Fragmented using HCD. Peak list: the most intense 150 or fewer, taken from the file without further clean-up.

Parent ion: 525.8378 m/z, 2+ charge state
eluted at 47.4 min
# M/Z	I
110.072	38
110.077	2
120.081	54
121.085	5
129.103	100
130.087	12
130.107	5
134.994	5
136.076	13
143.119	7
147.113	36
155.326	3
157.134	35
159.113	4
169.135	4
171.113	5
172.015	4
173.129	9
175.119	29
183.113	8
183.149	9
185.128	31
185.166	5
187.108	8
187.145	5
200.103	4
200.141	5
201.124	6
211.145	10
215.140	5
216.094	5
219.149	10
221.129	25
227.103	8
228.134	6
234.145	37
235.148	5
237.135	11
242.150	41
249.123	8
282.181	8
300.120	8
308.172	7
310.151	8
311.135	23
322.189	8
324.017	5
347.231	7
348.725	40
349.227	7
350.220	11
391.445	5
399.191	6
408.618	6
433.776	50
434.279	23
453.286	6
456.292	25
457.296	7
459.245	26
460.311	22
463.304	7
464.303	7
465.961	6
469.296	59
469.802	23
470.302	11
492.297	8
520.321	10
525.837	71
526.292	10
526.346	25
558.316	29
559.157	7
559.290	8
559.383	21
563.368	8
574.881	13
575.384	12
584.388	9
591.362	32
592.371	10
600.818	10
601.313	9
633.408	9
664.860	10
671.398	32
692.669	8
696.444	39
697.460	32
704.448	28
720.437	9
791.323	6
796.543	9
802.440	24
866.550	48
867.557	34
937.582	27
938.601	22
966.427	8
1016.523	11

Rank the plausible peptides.
LAGLHVLLSK
Estimated probability: 0.99
Other possibilities: none found

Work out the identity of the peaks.
y1 at 147.113, y2 at 234.145, y3 at 347.231, y4 at 460.311, y5 at 559.383, y6 at 696.444, y6²⁺ at 348.725, y8 at 866.550, y8²⁺ at 433.776, y9 at 937.582, y9²⁺ at 469.296, b2 at 185.128, b3 at 242.150, b5 at 492.297, b6 at 591.362, b7 at 704.448, y1-H2O at 129.103, y1-NH3 at 130.087, a2 at 157.134, a6 at 563.368, parent²⁺ at 525.837, internal GL-CO at 143.119, internal GL at 171.113, internal LS-CO at 173.129, internal LS-H2O at 183.113, internal LS at 201.124, internal HV at 237.135, internal GLH at 308.172, internal LHV at 350.220, internal LHVL at 463.304, Imm-H at 110.072, y1-H2O 13C at 130.107, y2 13C at 235.148, y6²⁺ 13C at 349.227, y8²⁺ 13C at 434.279, y9²⁺ 13C at 469.802, y9²⁺ 13C2 at 470.302, y8 13C at 867.557

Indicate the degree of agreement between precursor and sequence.
Error +1.3 ppm vs. calculated m/z 525.8371.

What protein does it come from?
E3 ubiquitin-protein ligase UBR2 (UBR2, Q8IWV8), residues 618 to 627.

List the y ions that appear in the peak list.
y1, y2, y3, y4, y5, y6, y8 and y9.

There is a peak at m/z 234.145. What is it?
m/z 234.145 represents y2, namely the last 2 residues (SK), charge 1+.